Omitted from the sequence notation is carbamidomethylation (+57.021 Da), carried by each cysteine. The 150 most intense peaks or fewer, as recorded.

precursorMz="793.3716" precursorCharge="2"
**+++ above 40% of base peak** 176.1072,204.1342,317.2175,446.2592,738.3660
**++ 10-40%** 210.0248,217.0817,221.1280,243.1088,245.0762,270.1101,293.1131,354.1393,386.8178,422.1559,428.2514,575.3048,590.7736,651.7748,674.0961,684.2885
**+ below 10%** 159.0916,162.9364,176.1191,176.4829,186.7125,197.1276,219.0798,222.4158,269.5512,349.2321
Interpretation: FTDENQLYEELGK
Probability correct: 90%
PTMs: none
Chemical formula: C70H104N16O26
Calculated monoisotopic mass: 1584.7308 Da
Order taken from the database: F1-L7, G12-K13
Fragment assignments: 204.13 is y(2), 217.08 is TD internal, 221.13 is a(2), 243.11 is NQ internal, 245.08 is DE internal, 293.11 is YE internal, 317.22 is y(3), 422.16 is YEE internal, 428.25 is y(4)-H2O, 446.26 is y(4), 575.30 is y(5), 738.37 is y(6)

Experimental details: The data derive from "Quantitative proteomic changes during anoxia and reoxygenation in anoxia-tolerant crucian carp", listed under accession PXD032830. Sample conditions: organism: Carassius carassius. Protein digestion was performed with trypsin. Acquisition was done on Q Exactive.